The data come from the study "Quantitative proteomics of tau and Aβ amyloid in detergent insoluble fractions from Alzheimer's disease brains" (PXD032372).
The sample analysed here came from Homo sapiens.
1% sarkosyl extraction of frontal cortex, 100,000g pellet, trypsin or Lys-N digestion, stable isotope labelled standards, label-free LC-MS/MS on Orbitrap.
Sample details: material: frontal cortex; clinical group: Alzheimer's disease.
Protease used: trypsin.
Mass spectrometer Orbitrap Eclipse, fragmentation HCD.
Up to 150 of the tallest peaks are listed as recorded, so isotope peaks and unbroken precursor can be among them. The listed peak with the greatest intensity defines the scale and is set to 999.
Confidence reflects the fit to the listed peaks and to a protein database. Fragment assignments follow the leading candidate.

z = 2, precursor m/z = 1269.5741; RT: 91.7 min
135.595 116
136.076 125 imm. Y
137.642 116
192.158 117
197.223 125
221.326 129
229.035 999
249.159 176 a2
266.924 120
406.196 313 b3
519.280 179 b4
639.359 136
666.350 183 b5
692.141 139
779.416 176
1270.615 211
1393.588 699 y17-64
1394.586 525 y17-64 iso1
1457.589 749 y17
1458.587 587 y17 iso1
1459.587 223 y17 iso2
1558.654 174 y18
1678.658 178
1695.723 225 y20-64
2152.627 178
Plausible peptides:
1. YIELFLNSTPGGGSGM(ox)GGSGMGGYGR (prob. 35%)
2. YIELFLNSTPGGGSGMGGSGM(ox)GGYGR (prob. 25%)
3. anything else (prob. 40%)
Neutral mass: 2537.134 Da